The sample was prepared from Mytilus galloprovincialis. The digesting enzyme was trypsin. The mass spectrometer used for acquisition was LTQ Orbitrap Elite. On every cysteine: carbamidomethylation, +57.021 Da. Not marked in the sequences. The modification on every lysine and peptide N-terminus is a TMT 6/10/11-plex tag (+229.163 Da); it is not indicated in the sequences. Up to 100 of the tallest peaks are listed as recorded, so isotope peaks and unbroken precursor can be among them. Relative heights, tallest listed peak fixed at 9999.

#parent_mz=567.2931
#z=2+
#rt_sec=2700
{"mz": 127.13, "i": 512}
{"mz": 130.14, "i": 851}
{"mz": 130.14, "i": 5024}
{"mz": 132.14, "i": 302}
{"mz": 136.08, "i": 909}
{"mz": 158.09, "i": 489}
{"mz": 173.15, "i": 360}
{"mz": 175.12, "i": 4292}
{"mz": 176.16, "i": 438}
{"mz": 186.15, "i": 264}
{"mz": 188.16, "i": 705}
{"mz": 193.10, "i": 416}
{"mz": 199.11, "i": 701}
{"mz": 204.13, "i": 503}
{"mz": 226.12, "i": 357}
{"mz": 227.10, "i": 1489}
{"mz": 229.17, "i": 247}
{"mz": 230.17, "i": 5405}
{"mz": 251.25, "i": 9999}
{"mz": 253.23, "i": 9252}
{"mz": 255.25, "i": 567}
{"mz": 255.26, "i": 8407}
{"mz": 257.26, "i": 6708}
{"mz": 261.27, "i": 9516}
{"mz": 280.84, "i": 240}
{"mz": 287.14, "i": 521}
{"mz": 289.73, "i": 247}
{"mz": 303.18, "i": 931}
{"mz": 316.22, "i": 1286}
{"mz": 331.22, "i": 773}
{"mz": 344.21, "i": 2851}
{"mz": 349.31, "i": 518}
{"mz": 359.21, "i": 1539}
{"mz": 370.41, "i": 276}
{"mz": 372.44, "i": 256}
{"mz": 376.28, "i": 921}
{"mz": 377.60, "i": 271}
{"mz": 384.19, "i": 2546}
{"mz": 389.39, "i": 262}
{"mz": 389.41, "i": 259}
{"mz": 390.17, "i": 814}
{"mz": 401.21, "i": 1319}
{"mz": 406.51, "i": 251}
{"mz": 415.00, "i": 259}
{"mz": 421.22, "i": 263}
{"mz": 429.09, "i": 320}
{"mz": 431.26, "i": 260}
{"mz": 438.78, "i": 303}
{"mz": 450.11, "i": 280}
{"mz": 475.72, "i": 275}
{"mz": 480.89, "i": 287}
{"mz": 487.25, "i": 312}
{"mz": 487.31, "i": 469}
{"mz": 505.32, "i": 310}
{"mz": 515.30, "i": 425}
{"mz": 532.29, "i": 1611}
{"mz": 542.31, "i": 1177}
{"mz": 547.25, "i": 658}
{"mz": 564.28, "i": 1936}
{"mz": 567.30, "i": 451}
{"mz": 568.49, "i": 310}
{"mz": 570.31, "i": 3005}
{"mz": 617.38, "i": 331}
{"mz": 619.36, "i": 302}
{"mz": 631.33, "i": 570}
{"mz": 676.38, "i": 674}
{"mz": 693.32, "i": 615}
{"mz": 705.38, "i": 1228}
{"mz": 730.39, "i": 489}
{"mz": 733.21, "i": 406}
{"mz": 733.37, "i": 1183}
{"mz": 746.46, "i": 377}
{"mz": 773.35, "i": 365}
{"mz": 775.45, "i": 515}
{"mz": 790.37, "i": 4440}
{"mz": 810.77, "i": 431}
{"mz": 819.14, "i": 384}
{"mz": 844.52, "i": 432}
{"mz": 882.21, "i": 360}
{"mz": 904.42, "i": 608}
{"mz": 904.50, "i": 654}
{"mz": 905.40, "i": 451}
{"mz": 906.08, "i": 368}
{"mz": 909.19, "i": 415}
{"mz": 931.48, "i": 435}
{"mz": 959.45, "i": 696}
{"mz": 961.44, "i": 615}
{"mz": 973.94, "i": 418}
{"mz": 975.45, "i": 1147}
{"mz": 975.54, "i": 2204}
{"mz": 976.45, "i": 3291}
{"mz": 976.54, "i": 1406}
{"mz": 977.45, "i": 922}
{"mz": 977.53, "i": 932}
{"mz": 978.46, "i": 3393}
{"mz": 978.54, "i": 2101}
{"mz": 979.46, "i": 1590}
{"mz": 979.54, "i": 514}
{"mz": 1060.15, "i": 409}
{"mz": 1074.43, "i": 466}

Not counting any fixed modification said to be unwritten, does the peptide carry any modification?
No, none to report.

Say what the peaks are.
reporter ion: 127.13
reporter ion: 130.14
reporter ion: 130.14
imm. Y: 136.08
y1-NH3: 158.09
y1: 175.12
cleaved tag: 230.17
y2-NH3: 287.14
a1: 316.22
b1: 344.21
y3-NH3: 384.19
internal PEY: 390.17
y3: 401.21
a3: 542.31
y4-NH3: 547.25
y4: 564.28
b3: 570.31
y5: 693.32
a4: 705.38
b4: 733.37
y6-NH3: 773.35
y6: 790.37

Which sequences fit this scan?
  NPEYPER | 95%

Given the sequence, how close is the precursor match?
Calculated m/z: 567.2931; error: +0.1 ppm.

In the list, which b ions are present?
b1, b3 and b4.